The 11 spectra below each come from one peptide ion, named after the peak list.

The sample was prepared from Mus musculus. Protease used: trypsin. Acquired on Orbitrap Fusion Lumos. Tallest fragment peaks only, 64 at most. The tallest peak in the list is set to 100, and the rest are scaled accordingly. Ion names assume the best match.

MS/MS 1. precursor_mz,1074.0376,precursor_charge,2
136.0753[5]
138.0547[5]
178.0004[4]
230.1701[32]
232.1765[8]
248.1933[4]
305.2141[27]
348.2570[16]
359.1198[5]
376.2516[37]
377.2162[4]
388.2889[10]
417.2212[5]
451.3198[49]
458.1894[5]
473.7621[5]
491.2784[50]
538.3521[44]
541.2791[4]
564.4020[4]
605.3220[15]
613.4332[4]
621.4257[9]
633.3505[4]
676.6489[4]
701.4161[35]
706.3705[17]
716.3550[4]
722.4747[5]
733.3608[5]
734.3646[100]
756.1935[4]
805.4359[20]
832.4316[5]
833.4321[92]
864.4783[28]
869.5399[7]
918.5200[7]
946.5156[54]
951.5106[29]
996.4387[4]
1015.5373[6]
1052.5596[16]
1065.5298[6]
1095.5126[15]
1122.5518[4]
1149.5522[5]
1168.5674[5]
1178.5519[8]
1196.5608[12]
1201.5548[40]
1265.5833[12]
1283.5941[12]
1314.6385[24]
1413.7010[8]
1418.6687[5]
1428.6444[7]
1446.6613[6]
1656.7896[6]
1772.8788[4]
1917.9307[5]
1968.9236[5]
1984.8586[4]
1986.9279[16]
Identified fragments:
y(1) +K[+304.2071] 451.3198
y(2) +S 538.3521
y(3) +Y 701.4161
y(4) +Y 864.4783
y(5) +S 951.5106
y(6) +T 1052.5596
y(7) +C[+45.9877] 1201.5548
y(8) +I 1314.6385
y(9) +V 1413.7010
y(11) +NE 1656.7896
b(1) +[+304.2071]-A 376.2516
b(2) +D 491.2784
b(3) +N 605.3220
b(4) +E 734.3646
b(5) +V 833.4321
b(6) +I 946.5156
b(7) +C[+45.9877] 1095.5126
b(8) +T 1196.5608
b(9) +S 1283.5941
b(10) +Y 1446.6613
b(4)-H2O 716.3550
b(8)-H2O 1178.5519
b(9)-H2O 1265.5833
b(10)-H2O 1428.6444
a(1) 348.2570
a(4) 706.3705
a(5) 805.4359
a(6) 918.5200
a(8) 1168.5674
a(10) 1418.6687
parent-NH3(2+) 1065.5298
int DNE 359.1198
int DNEV 458.1894
immonium Y 136.0753
tag ion 305.2141
Best match: [+304.2071]-ADNEVIC[+45.9877]TSYYSK[+304.2071]
Estimated confidence: highly likely
Also possible: n/a

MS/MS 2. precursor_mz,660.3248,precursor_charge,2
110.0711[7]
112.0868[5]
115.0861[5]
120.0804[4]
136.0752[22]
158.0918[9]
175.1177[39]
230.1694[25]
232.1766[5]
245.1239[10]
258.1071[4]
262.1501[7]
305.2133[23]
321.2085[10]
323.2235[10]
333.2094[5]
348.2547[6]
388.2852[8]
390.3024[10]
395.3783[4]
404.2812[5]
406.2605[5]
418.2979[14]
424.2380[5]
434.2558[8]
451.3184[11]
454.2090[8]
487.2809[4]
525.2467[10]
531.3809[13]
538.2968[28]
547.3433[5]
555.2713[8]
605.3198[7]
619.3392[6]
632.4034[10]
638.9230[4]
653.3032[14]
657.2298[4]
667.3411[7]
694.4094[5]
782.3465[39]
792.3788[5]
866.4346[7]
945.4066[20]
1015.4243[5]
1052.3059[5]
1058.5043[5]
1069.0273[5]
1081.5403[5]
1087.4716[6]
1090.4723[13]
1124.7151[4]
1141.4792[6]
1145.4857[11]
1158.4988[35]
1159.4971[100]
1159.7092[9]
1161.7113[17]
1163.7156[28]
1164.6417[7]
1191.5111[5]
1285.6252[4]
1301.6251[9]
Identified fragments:
y(1) +R 175.1177
y(2) +S 262.1501
y(4) +YL 538.2968
y(5) +E 667.3411
y(7) +AQ 866.4346
b(1) +[+304.2071]-C[+45.9877] 454.2090
b(2) +A 525.2467
b(3) +Q 653.3032
b(4) +E 782.3465
b(5) +Y 945.4066
b(6) +L 1058.5043
y(1)-NH3 158.0918
y(2)-NH3 245.1239
immonium R-NH3 112.0868
immonium Y 136.0752
tag ion 305.2133
Best match: [+304.2071]-C[+45.9877]AQEYLSR
Estimated confidence: highly likely
Also possible: n/a

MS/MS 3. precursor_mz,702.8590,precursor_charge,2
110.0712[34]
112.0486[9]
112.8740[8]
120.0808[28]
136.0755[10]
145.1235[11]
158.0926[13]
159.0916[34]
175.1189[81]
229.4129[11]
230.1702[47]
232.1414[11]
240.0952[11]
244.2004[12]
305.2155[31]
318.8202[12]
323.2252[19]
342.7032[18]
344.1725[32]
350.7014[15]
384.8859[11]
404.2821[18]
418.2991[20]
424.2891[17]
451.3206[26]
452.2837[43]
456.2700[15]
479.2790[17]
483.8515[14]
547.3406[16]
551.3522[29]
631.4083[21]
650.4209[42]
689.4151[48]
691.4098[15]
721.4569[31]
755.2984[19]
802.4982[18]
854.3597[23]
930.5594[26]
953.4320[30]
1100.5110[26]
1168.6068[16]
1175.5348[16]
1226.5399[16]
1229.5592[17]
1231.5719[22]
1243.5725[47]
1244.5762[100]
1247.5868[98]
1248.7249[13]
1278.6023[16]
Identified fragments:
y(1) +R 175.1189
y(6) 755.2984
y(7) +V 854.3597
y(8) +V 953.4320
b(1) +[+304.2071]-F 452.2837
b(2) +V 551.3522
b(3) +V 650.4209
b(4) +A 721.4569
y(1)-NH3 158.0926
y(2)-NH3 344.1725
a(1) 424.2891
immonium F 120.0808
immonium W 159.0916
tag ion 305.2155
Best match: [+304.2071]-FVVAC[+45.9877]SSWR
Estimated confidence: highly likely
Also possible: n/a

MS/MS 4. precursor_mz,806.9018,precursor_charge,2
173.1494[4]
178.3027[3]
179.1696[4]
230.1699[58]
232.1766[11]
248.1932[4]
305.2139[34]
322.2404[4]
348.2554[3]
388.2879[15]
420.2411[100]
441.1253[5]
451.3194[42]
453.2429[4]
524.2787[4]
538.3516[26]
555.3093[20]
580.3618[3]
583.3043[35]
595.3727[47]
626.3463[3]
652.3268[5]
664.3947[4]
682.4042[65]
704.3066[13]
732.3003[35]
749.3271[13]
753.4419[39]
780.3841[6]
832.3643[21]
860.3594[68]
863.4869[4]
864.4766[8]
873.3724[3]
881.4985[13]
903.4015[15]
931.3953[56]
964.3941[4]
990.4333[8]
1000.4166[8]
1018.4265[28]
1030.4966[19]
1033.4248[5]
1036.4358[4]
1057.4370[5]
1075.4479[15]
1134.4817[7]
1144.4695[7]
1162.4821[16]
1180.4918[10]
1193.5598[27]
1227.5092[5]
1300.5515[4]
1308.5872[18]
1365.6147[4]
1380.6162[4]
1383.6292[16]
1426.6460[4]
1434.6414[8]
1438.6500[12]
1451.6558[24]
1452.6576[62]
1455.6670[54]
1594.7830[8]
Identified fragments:
y(1) +K[+304.2071] 451.3194
y(2) +S 538.3516
y(3) +G 595.3727
y(4) +S 682.4042
y(5) +A 753.4419
y(6) +Q 881.4985
y(7) +C[+45.9877] 1030.4966
y(8) +Y 1193.5598
b(1) +[+304.2071]-D 420.2411
b(2) +Y 583.3043
b(3) +C[+45.9877] 732.3003
b(4) +Q 860.3594
b(5) +A 931.3953
b(6) +S 1018.4265
b(7) +G 1075.4479
b(8) +S 1162.4821
y(4)-H2O 664.3947
y(6)-H2O 863.4869
y(6)-NH3 864.4766
b(6)-H2O 1000.4166
b(7)-H2O 1057.4370
b(8)-H2O 1144.4695
a(2) 555.3093
a(3) 704.3066
a(4) 832.3643
a(5) 903.4015
a(6) 990.4333
a(8) 1134.4817
int YC[+45.9877]Q 441.1253
tag ion 305.2139
Best match: [+304.2071]-DYC[+45.9877]QASGSK[+304.2071]
Estimated confidence: highly likely
Also possible: n/a

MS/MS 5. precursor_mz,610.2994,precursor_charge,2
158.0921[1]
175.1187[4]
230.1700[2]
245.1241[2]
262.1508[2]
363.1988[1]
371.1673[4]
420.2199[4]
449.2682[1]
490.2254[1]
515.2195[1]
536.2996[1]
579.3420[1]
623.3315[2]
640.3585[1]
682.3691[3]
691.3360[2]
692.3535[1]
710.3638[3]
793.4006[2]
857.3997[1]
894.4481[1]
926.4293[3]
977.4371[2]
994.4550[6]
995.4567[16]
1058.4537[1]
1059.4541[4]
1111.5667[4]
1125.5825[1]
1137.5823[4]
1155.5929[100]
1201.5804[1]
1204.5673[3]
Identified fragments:
y(1) +R 175.1187
y(2) +S 262.1508
y(3) +T 363.1988
b(2) +[TMTpro]-GS 449.2682
b(3) +S 536.2996
b(4) +S 623.3315
b(5) +S 710.3638
b(6) +M[Oxidation] 857.3997
y(1)-NH3 158.0921
y(2)-NH3 245.1241
b(5)-H2O 692.3535
b(6)-CH4SO 793.4006
b(7)-CH4SO 894.4481
a(5) 682.3691
Best match: [TMTpro]-GSSSSM[Oxidation]TSR
Estimated confidence: highly likely
Also possible: n/a
Mass error: +0.6 ppm; Cleavages seen: 7 of 8; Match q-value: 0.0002; Residues the ladder does not order: G1-S2

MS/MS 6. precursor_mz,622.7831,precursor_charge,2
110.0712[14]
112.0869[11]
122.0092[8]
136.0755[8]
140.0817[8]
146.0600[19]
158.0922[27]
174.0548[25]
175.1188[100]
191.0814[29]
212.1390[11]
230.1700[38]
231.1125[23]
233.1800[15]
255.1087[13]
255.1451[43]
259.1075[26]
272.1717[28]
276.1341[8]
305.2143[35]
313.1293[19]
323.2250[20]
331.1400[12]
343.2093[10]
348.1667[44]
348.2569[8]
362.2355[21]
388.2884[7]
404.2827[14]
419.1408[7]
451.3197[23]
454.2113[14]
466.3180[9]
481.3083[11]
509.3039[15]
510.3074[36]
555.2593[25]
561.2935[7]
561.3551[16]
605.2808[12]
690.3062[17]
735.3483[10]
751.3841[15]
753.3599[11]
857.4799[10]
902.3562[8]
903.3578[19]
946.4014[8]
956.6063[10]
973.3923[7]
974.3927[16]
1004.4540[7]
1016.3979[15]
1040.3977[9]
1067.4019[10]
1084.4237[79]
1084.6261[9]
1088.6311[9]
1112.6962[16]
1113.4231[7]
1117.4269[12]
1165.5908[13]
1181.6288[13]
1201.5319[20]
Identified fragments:
y(1) +R 175.1188
y(2) +P 272.1717
y(3) +A 343.2093
y(6) +PTC[+45.9877] 690.3062
b(1) +[+304.2071]-C[+45.9877] 454.2113
b(2) +T 555.2593
b(4) +PT 753.3599
b(5) +C[+45.9877] 902.3562
b(6) +A 973.3923
y(1)-NH3 158.0922
y(2)-NH3 255.1451
b(4)-H2O 735.3483
int PTC[+45.9877]A 419.1408
immonium R-NH3 112.0869
tag ion 305.2143
Best match: [+304.2071]-C[+45.9877]TPTC[+45.9877]APR
Estimated confidence: highly likely
Also possible: n/a

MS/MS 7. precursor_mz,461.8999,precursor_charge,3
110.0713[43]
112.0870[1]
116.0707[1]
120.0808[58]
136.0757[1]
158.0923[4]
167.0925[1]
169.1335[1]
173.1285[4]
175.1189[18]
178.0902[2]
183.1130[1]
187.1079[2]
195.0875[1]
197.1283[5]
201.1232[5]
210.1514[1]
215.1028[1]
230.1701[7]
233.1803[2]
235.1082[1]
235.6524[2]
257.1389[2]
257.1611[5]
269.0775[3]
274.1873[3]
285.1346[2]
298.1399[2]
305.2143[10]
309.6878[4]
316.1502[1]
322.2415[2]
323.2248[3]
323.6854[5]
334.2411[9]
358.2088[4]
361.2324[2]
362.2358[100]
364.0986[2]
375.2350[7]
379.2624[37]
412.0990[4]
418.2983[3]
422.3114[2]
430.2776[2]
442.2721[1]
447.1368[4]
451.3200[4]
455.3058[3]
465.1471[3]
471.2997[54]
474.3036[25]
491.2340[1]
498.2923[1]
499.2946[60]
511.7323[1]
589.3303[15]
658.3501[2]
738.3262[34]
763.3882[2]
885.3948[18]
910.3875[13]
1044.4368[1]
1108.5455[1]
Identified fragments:
y(1) +R 175.1189
y(2) +V 274.1873
y(3) +T 375.2350
y(4) +V 474.3036
y(5) +D 589.3303
y(6) +C[+45.9877] 738.3262
y(7) +F 885.3948
y(8)(2+) +H 511.7323
b(1) +[+304.2071]-G 362.2358
b(2) +H 499.2946
b(3)(2+) +F 323.6854
b(5) +C[+45.9877]D 910.3875
y(1)-NH3 158.0923
y(2)-NH3 257.1611
y(3)-NH3 358.2088
a(1) 334.2411
a(2) 471.2997
int VT-CO 173.1285
int VT-H2O 183.1130
int DV-CO 187.1079
int VT 201.1232
int DV 215.1028
int HF-CO 257.1389
int HF 285.1346
int DVT-H2O 298.1399
int DVT 316.1502
int C[+45.9877]DV 364.0986
int FC[+45.9877]D 412.0990
int C[+45.9877]DVT 465.1471
immonium H 110.0713
immonium R-NH3 112.0870
immonium F 120.0808
tag ion 305.2143
Best match: [+304.2071]-GHFC[+45.9877]DVTVR
Estimated confidence: highly likely
Also possible: n/a

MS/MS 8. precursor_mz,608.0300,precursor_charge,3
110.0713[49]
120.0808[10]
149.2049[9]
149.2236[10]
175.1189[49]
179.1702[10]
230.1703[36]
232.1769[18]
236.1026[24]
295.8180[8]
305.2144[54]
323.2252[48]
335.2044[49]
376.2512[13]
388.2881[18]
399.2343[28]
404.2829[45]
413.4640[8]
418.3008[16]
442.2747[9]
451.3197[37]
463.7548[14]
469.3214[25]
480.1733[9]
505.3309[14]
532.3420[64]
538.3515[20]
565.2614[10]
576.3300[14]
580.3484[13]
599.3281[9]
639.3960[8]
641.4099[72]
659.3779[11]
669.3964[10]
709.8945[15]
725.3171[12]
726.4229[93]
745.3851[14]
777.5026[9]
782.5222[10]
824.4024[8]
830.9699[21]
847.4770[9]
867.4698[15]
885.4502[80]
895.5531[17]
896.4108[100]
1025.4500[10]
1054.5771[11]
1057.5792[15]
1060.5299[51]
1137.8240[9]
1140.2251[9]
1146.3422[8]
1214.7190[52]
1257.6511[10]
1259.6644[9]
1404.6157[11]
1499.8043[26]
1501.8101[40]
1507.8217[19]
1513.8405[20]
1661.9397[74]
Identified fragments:
y(1) +K[+304.2071] 451.3197
y(2) +S 538.3515
y(3) +T 639.3960
y(5) +PC[+45.9877] 885.4502
y(6)(2+) +K[+304.2071] 659.3779
b(1) +[+304.2071]-V 404.2829
b(2) +T 505.3309
b(3)(2+) +K[+304.2071] 469.3214
tag ion 305.2144
Best match: [+304.2071]-VTK[+304.2071]PC[+45.9877]TSK[+304.2071]
Estimated confidence: highly likely
Also possible: n/a

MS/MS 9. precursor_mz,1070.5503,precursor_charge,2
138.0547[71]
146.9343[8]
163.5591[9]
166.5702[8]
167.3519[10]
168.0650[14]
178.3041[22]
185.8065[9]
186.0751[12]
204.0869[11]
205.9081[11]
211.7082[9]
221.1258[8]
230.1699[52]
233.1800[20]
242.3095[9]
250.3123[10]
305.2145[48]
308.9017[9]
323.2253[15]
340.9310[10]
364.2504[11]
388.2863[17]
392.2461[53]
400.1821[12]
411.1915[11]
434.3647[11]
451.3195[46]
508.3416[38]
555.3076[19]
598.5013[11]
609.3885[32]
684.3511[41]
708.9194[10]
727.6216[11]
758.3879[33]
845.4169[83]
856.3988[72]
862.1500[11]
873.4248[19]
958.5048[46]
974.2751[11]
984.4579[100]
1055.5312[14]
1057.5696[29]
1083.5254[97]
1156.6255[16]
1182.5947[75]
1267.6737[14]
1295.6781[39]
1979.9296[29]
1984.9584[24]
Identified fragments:
y(1) +K[+304.2071] 451.3195
y(2) +G 508.3416
y(3) +T 609.3885
y(4) +C[+45.9877] 758.3879
y(5) +S 845.4169
y(6) +I 958.5048
y(7) +V 1057.5696
b(1) +[+304.2071]-S 392.2461
b(2) +Y 555.3076
b(3) +E 684.3511
b(5) +GD 856.3988
b(6) +Q 984.4579
b(7) +V 1083.5254
b(8) +V 1182.5947
b(9) +I 1295.6781
y(9)-NH3 1267.6737
a(1) 364.2504
a(7) 1055.5312
int GDQV 400.1821
tag ion 305.2145
Best match: [+304.2071]-SYEGDQVVISC[+45.9877]TGK[+304.2071]
Estimated confidence: highly likely
Also possible: n/a

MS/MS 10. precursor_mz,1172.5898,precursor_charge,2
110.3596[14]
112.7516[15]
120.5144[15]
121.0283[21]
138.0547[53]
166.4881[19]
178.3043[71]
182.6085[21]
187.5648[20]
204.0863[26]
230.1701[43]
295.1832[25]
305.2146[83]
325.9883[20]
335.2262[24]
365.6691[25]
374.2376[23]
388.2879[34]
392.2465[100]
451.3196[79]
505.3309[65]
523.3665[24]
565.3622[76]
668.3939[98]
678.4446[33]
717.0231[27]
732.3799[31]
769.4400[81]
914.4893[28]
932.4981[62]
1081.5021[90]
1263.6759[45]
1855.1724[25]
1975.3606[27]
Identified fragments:
y(1) +K[+304.2071] 451.3196
y(2) +N 565.3622
y(3) +I 678.4446
y(8) 1263.6759
b(1) +[+304.2071]-S 392.2465
b(2) +L 505.3309
b(3) +Y 668.3939
b(4) +T 769.4400
b(5) +Y 932.4981
b(6) +C[+45.9877] 1081.5021
b(5)-H2O 914.4893
tag ion 305.2146
Best match: [+304.2071]-SLYTYC[+45.9877]PETEEINK[+304.2071]
Estimated confidence: highly likely
Also possible: n/a

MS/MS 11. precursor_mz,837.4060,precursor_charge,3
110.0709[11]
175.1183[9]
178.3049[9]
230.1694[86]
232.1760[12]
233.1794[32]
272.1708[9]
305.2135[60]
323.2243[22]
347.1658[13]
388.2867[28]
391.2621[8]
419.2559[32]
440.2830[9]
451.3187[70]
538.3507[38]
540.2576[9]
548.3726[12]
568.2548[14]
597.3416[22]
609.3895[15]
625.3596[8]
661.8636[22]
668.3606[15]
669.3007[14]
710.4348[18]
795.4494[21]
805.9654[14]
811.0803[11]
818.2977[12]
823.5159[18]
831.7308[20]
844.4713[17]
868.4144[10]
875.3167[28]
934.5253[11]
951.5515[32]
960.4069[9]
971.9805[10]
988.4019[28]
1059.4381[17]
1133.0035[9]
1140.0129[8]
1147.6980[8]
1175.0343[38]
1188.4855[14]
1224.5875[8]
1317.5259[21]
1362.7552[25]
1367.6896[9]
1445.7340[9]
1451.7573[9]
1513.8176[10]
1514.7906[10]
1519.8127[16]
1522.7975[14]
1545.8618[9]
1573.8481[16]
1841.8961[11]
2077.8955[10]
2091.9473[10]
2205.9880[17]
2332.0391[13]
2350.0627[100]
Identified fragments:
y(1) +K[+304.2071] 451.3187
y(2) +S 538.3507
y(4) +EQ 795.4494
y(5) +R 951.5515
y(7)(2+) +LE 597.3416
y(8)(2+) +E 661.8636
y(9) +E 1451.7573
y(10) +A 1522.7975
y(13) +C[+45.9877]GL 1841.8961
y(14)(2+) +T 971.9805
y(15) +C[+45.9877] 2091.9473
b(1) +[+304.2071]-N 419.2559
b(2) +C[+45.9877] 568.2548
b(3) +T 669.3007
b(4) +C[+45.9877] 818.2977
b(5) +G 875.3167
b(6) +L 988.4019
b(7) +A 1059.4381
b(8) +E 1188.4855
b(9) +E 1317.5259
y(5)-NH3 934.5253
a(1) 391.2621
a(2) 540.2576
a(6) 960.4069
parent-NH3(3+) 831.7308
tag ion 305.2135
Best match: [+304.2071]-NC[+45.9877]TC[+45.9877]GLAEELEREQSK[+304.2071]
Estimated confidence: highly likely
Also possible: n/a